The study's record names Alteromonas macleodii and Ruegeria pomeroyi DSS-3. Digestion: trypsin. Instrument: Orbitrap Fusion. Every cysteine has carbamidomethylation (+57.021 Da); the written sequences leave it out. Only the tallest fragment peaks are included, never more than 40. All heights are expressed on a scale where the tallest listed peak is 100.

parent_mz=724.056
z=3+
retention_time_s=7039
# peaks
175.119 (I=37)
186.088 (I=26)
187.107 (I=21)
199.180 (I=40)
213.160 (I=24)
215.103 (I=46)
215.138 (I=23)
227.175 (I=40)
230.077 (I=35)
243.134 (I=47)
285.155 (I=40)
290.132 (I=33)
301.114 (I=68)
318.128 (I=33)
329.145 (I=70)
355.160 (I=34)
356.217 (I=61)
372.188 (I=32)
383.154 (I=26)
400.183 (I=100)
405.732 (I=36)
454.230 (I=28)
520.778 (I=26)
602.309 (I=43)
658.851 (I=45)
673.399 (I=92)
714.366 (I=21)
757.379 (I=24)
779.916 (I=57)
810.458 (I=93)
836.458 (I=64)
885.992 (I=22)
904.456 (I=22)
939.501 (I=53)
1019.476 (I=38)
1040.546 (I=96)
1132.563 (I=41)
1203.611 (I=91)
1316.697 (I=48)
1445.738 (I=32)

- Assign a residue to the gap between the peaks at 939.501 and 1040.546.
  Gap: 101.045 | Match: threonine (T) | Residue mass: 101.048

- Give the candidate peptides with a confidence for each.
  VDNAVLLELYTEHGAGSLIR
Certainty: 99%

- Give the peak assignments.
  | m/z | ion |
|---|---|
| 175.119 | y1 |
| 673.399 | y7 |
| 810.458 | y8 |
| 405.732 | y8^2 |
| 939.501 | y9 |
| 1040.546 | y10 |
| 520.778 | y10^2 |
| 1203.611 | y11 |
| 602.309 | y11^2 |
| 1316.697 | y12 |
| 658.851 | y12^2 |
| 1445.738 | y13 |
| 779.916 | y14^2 |
| 836.458 | y15^2 |
| 885.992 | y16^2 |
| 215.103 | b2 |
| 329.145 | b3 |
| 400.183 | b4 |
| 714.366 | y13-H2O^2 |
| 383.154 | b4-NH3 |
| 187.107 | a2 |
| 372.188 | a4 |
| 186.088 | int(NA) |
| 199.180 | int(LL-CO) |
| 213.160 | int(VL) |
| 215.138 | int(LE-CO) |
| 227.175 | int(LL) |
| 230.077 | int(DN) |
| 243.134 | int(LE) |
| 285.155 | int(NAV) |
| 301.114 | int(DNA) |
| 356.217 | int(LLE) |

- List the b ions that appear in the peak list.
  b2, b3 and b4.

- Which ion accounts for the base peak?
  The signal at m/z 400.183 is annotated b4: the first 4 residues (VDNA), charge 1+.

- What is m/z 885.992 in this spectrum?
  The peak at m/z 885.992 belongs to y16^2, i.e. the last 16 residues (VLLELYTEHGAGSLIR), charge 2+.